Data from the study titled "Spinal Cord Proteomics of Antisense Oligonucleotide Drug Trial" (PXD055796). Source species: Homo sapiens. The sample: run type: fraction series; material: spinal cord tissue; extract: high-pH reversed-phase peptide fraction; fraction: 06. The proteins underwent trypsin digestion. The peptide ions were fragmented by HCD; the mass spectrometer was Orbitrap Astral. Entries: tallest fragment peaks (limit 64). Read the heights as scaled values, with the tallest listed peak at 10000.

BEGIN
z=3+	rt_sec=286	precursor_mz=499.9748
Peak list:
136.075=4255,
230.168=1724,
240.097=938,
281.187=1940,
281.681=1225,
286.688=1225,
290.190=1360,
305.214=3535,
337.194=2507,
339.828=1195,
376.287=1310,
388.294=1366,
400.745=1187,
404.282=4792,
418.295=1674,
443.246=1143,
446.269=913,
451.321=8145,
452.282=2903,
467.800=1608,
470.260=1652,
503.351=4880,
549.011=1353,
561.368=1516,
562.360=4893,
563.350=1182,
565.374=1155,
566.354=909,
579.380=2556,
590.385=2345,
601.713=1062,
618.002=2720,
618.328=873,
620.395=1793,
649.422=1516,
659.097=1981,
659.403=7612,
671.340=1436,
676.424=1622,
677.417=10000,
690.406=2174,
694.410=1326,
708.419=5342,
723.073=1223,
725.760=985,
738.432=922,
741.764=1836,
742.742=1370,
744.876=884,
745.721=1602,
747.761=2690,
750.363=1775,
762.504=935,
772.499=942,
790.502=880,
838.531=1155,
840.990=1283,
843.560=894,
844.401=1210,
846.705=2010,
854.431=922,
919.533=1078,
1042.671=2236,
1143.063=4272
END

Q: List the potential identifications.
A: (+304.21)-VVSSIEQK(+304.21)
P(correct): 0.99

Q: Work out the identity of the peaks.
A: y(2)-17^2 (281.681), y(2)^2 (290.190), intact tag (305.214), a(1) (376.287), b(1) (404.282), y(1) (451.321), b(2) (503.351), y(2)-18 (561.368), y(2)-17 (562.360), y(2) (579.380), b(3) (590.385), a(4) (649.422), b(4)-18 (659.403), b(4) (677.417), y(3)-18 (690.406), y(3) (708.419), a(5) (762.504), b(5)-18 (772.499), b(5) (790.502), b(6) (919.533)

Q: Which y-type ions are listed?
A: y1, y2 and y3.

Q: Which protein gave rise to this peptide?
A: 14-3-3 protein zeta/delta (YWHAZ, P63104), residues 61 to 68.

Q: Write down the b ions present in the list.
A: b1, b2, b3, b4, b5 and b6.

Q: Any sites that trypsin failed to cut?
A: No.